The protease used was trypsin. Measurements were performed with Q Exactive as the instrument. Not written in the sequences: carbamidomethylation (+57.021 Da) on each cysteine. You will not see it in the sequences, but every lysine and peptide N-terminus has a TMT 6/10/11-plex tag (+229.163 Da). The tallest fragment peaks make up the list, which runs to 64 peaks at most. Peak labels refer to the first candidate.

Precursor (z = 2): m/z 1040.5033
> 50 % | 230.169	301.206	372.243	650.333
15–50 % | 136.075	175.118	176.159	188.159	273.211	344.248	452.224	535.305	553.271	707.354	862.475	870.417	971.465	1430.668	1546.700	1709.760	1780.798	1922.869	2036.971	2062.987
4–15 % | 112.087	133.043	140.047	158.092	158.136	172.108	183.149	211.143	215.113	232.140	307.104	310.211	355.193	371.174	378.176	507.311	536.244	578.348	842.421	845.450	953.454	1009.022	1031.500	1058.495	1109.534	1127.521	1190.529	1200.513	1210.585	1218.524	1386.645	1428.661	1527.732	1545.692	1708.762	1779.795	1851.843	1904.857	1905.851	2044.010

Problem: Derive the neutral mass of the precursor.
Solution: Mass (neutral) 2078.992 Da, computed as (m/z − 1.00728) × 2.

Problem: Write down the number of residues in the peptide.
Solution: Residue count: 17.

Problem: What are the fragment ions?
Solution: 175.118 y1 | 232.140 y2 | 452.224 y4 | 553.271 y5 | 862.475 y8 | 1109.534 y10 | 1210.585 y11 | 1430.668 y13 | 1545.692 y14 | 1708.762 y15 | 1779.795 y16 | 301.206 b1 | 372.243 b2 | 535.305 b3 | 650.333 b4 | 707.354 b5 | 870.417 b6 | 971.465 b7 | 1058.495 b8 | 1218.524 b9 | 1428.661 b11 | 1527.732 b12 | 158.092 y1-NH3 | 215.113 y2-NH3 | 378.176 y3-NH3 | 536.244 y5-NH3 | 845.450 y8-NH3 | 953.454 b7-H2O | 1200.513 b9-H2O | 273.211 a1 | 344.248 a2 | 507.311 a3 | 842.421 a6 | 1190.529 a9 | 1031.500 p-H2O++ | 183.149 internal-PL-CO | 211.143 internal-PL | 310.211 internal-PLV | 371.174 internal-CPL | 112.087 imm R-NH3 | 133.043 imm C(cam) | 136.075 imm Y | 230.169 intact tag

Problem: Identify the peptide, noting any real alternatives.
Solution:
  AAYDGYTSCPLVTGYGR, probability 0.99

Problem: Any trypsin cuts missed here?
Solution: No missed sites.

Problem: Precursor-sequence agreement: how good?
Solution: theoretical_mz=1040.5040; error=-0.7 ppm.

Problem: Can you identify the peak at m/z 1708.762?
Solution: The peak at m/z 1708.762 comes from y15, that is, the last 15 residues (YDGYTSCPLVTGYGR), charge 1+.

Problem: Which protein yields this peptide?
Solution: Sulfide:quinone oxidoreductase, mitochondrial (NEMVEDRAFT_v1g157740, A7REX4), residues 363 to 379.